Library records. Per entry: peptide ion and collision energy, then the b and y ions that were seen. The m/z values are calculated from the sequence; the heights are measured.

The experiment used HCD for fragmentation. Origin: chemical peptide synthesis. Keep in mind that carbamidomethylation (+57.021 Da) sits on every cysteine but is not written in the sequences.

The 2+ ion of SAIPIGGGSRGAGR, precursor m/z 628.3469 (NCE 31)
1081.575 / 3 (b13)
984.533 / 22 (y11)
896.495 / 3 (b10)
887.481 / 2 (y10)
774.397 / 5 (y9)
717.375 / 1 (y8)
549.312 / 12 (y12(2+))
492.770 / 100 (y11(2+))
387.702 / 3 (y9(2+))
369.213 / 4 (b4)
360.199 / 3 (y4)
359.191 / 1 (y8(2+))
272.160 / 6 (b3)
175.119 / 6 (y1)
159.076 / 5 (b2)

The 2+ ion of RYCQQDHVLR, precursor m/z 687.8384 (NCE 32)
1218.568 / 10 (y9)
1200.558 / 15 (b9)
1087.474 / 5 (b8)
988.405 / 5 (b7)
851.346 / 84 (b6)
609.788 / 5 (y9(2+))
600.783 / 6 (b9(2+))
544.241 / 10 (b8(2+))
524.330 / 100 (y4)
494.706 / 34 (b7(2+))
288.203 / 5 (y2)
175.119 / 35 (y1)

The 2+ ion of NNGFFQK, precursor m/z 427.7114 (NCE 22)
740.373 / 73 (y6)
626.330 / 100 (y5)
569.308 / 16 (y4)
422.240 / 33 (y3)
370.690 / 23 (y6(2+))
229.093 / 30 (b2)
147.113 / 65 (y1)

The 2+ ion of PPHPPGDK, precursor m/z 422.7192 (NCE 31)
698.326 / 10 (b7)
650.326 / 8 (y6)
513.267 / 100 (y5)
416.214 / 18 (y4)
374.193 / 17 (y7(2+))
332.172 / 6 (b3)
325.666 / 38 (y6(2+))
262.140 / 20 (y2)
195.113 / 6 (b2)
147.113 / 49 (y1)

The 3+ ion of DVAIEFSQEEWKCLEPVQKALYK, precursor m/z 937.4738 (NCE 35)
1298.659 / 10 (y21(2+))
1142.078 / 10 (y18(2+))
1075.615 / 9 (y9)
960.998 / 12 (y15(2+))
946.572 / 20 (y8)
622.392 / 10 (y5)
528.266 / 10 (b5)
494.297 / 16 (y4)
473.790 / 10 (y8(2+))
399.224 / 9 (b4)
310.176 / 12 (y2)
286.140 / 100 (b3)
215.103 / 81 (b2)
147.113 / 33 (y1)

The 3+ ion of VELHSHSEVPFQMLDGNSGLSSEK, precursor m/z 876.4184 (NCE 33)
1365.631 / 5 (y13)
1262.616 / 13 (b11)
1237.573 / 22 (y12)
1106.532 / 36 (y11)
1018.495 / 100 (b9)
993.448 / 56 (y10)
919.435 / 49 (y17(2+))
919.427 / 49 (b8)
878.421 / 47 (y9)
821.400 / 11 (y8)
790.384 / 13 (b7)
761.361 / 6 (b13(2+))
707.357 / 21 (y7)
703.352 / 16 (b6)
695.841 / 18 (b12(2+))
631.812 / 6 (b11(2+))
620.325 / 18 (y6)
566.293 / 10 (b5)
563.304 / 10 (y5)
558.278 / 19 (b10(2+))
509.751 / 28 (b9(2+))
479.261 / 10 (b4)
460.217 / 35 (b8(2+))
450.219 / 42 (y4)
395.696 / 8 (b7(2+))
363.187 / 15 (y3)
240.134 / 7 (b4(2+))
229.118 / 26 (b2)
147.113 / 23 (y1)

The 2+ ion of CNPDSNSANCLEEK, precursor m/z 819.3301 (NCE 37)
1363.579 / 38 (y12)
1266.527 / 21 (y11)
1151.500 / 38 (y10)
1064.468 / 16 (y9)
950.425 / 44 (y8)
863.393 / 35 (y7)
846.305 / 7 (b8)
792.356 / 41 (y6)
682.293 / 8 (y12(2+))
678.313 / 37 (y5)
518.282 / 21 (y4)
487.161 / 3 (b4)
405.198 / 22 (y3)
372.134 / 3 (b3)
276.155 / 28 (y2)
275.081 / 100 (b2)
147.113 / 22 (y1)

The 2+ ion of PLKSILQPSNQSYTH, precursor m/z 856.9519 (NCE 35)
1374.665 / 14 (y12)
1174.549 / 11 (y10)
933.406 / 100 (y8)
780.498 / 14 (b7)
749.321 / 14 (y6)
652.439 / 15 (b6)
507.220 / 18 (y4)
426.271 / 38 (b4)
420.188 / 16 (y3)
339.239 / 26 (b3)
257.124 / 32 (y2)
211.144 / 30 (b2)
156.077 / 85 (y1)

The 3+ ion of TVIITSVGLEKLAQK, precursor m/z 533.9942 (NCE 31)
1173.684 / 20 (y11)
1072.636 / 11 (y10)
985.604 / 7 (y9)
886.536 / 36 (y8)
829.514 / 5 (y7)
749.964 / 3 (y14(2+))
727.435 / 2 (b14(2+))
716.430 / 10 (y6)
700.430 / 100 (y13(2+))
643.888 / 65 (y12(2+))
587.346 / 98 (y11(2+))
571.345 / 1 (b11(2+))
536.822 / 21 (y10(2+))
493.306 / 10 (y9(2+))
459.293 / 6 (y4)
443.771 / 5 (y8(2+))
427.292 / 1 (b4)
415.261 / 3 (y7(2+))
346.208 / 6 (y3)
314.207 / 13 (b3)
275.171 / 4 (y2)
201.123 / 77 (b2)
147.113 / 13 (y1)